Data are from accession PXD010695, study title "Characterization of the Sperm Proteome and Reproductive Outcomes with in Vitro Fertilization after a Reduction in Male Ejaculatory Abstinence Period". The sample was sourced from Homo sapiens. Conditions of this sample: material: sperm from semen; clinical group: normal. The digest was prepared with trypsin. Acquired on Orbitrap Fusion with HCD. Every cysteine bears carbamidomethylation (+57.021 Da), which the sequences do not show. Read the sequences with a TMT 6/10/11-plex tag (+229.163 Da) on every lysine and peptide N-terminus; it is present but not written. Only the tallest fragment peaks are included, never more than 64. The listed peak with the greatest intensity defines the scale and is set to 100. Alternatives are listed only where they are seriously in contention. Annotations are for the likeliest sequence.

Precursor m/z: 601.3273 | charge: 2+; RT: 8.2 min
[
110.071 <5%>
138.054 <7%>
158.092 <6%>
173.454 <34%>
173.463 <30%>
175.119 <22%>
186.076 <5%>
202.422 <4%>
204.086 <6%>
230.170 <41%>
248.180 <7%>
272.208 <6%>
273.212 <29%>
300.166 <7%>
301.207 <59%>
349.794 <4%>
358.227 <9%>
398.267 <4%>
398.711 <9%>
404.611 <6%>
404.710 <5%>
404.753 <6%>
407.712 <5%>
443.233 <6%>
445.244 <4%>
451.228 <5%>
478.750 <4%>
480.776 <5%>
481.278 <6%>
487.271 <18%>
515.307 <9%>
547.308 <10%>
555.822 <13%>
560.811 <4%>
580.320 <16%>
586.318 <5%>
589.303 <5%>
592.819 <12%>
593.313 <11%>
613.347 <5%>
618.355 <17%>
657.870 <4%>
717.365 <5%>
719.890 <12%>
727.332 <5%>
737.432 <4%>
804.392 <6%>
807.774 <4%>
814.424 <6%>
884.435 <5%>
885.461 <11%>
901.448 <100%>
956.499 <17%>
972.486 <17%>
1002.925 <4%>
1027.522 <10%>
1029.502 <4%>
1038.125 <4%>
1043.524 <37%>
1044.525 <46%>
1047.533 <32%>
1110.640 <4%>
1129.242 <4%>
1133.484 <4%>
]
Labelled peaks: y10 (901.448) | b1 (301.207) | intact tag (230.170) | a1 (273.212) | y1 (175.119) | b9 (956.499) | precursor-NH3 2+ (592.819) | b8 (885.461) | b10 (1027.522) | y3-NH3 (300.166) | y1-NH3 (158.092) | y9 (804.392) | b7 (814.424) | y10 2+ (451.228) | y7 (589.303) | b4 (613.347) | y8 (717.365) | y5 (445.244)
Candidate sequences:
1) APSQGSGAAAR: 99%
PTMs: only the fixed ones; Theoretical neutral mass: 1200.6414 Da; Taxon: Homo sapiens; Observed mass: 1200.640 Da